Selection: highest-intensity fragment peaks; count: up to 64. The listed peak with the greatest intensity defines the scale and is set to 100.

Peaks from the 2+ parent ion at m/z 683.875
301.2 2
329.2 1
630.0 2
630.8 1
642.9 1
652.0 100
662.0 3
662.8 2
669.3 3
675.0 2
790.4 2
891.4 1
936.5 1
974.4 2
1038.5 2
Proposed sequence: [TMT6plex]-VM[Oxidation]TPYVQQR
Estimated confidence: high, 90%
Modified residues: a TMT 6/10/11-plex tag on the N-terminus and oxidation on M2 | Calculated monoisotopic mass: 1365.7278 Da | Backbone bonds with an ion: 3 of 8 | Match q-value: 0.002 | Source protein: Membrane progesterone receptor epsilon (Paqr9, Q6TCG2) | Precursor neutral mass: 1365.735 Da | Order taken from the database: M2-T3, P4-V6, Q7-R9
Assigned peaks:
301.2 2 a1
329.2 1 b1
630.0 2 unassigned
630.8 1 unassigned
642.9 1 unassigned
652.0 100 unassigned
662.0 3 unassigned
662.8 2 unassigned
669.3 3 unassigned
675.0 2 unassigned
790.4 2 y6
891.4 1 unassigned
936.5 1 b6
974.4 2 unassigned
1038.5 2 y8

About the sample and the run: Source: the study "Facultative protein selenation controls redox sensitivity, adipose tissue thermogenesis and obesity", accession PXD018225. The sample was taken from Mus musculus. The digestion used trypsin. Data were collected with CID fragmentation on LTQ Orbitrap Velos. Fragment masses are of low resolution, good to about 0.5 m/z.